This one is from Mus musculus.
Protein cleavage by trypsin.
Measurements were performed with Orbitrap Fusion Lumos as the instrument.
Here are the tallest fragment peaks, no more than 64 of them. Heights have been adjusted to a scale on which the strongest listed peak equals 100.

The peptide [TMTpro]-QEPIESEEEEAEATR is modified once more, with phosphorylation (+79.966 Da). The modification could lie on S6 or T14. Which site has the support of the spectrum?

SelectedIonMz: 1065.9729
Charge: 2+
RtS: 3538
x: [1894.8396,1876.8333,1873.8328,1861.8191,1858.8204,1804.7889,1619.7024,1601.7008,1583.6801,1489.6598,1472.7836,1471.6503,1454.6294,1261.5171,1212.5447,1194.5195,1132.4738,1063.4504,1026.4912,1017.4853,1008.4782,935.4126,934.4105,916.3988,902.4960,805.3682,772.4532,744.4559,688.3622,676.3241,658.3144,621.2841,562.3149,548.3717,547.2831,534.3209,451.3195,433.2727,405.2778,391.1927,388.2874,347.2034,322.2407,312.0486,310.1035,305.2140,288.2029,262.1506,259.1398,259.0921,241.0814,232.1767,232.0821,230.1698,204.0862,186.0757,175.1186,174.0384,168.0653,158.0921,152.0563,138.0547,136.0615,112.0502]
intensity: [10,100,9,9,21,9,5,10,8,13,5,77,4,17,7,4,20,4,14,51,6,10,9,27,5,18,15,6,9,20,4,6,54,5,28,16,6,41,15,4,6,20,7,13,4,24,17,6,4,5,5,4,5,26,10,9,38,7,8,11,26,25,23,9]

The modified residue is S6: [TMTpro]-QEPIES[Phospho]EEEEAEATR. Evidence: y3 at 347.2034, y5 at 547.2831 and y6 at 676.3241. Fits S6. Does not fit T14.

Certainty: 99%
Fragment matches: 175.1186: y1 | 347.2034: y3 | 547.2831: y5 | 676.3241: y6 | 805.3682: y7 | 934.4105: y8 | 1063.4504: y9 | 433.2727: b1 | 562.3149: b2 | 772.4532: b4 | 158.0921: y1-NH3 | 259.1398: y2-NH3 | 658.3144: y6-H2O | 916.3988: y8-H2O | 1132.4738: y10-H3PO4 | 1261.5171: y11-H3PO4 | 1471.6503: y13-H3PO4 | 405.2778: a1 | 534.3209: a2 | 744.4559: a4 | 241.0814: internal-EE-H2O | 259.0921: internal-EE | 305.2140: tag ion | 935.4126: y8 isotope